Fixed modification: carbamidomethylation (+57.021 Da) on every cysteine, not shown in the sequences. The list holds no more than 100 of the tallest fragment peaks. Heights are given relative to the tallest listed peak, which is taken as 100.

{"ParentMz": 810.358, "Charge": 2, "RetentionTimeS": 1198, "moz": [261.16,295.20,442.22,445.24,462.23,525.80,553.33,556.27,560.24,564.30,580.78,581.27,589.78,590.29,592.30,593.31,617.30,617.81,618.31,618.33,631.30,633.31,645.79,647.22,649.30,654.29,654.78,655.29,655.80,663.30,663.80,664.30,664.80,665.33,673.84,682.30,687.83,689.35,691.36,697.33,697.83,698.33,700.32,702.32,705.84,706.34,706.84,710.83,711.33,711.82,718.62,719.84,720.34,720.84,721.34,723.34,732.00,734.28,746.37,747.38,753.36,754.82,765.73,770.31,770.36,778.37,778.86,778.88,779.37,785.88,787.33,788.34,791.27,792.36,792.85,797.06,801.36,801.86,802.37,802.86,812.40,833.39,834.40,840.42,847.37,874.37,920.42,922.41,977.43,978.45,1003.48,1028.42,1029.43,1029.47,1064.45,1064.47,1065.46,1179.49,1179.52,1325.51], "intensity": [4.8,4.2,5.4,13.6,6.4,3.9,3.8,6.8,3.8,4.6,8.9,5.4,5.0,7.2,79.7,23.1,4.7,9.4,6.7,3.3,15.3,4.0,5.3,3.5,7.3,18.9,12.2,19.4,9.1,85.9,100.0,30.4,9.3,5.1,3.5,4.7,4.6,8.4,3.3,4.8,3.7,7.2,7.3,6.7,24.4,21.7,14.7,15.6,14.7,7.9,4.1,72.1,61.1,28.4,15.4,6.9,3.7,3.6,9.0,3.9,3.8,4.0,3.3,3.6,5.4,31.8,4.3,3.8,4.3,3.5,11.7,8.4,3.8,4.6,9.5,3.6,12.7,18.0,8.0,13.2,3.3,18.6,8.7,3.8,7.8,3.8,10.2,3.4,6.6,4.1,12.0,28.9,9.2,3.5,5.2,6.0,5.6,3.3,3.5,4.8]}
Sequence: SSNRFPGSSGSNM(ox)IY
Posterior probability: 99%
Share of listed intensity explained: 38% | Bond coverage: 11 of 14 | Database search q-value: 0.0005 | Termini: one end was not made by the enzyme
Ions assigned: {"b13++": 663.30, "b5": 592.30, "b14++": 719.84, "y10": 1028.42, "b5 iso1": 593.31, "b8": 833.39, "b4": 445.24, "parent-H2O++": 801.36, "y7": 787.33, "b9": 920.42, "y10 iso1": 1029.43, "b7": 746.37, "b8 iso1": 834.40, "b6": 689.35, "y6": 700.32, "y4": 556.27, "b10": 977.43, "b11": 1064.47, "y3": 442.22, "y7-NH3": 770.36, "b13": 1325.51, "a3": 261.16, "y6-H2O": 682.30, "a5": 564.30, "y2": 295.20, "b10 iso1": 978.45, "b7 iso1": 747.38, "y8": 874.37}

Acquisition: Taxon: Homo sapiens. Sample details: material: neural retina; clinical group: healthy (no visual impairment). The proteins had been digested by chymotrypsin. The mass spectrometer used for acquisition was timsTOF Pro 2. Fragment m/z values are accurate only to about 0.5.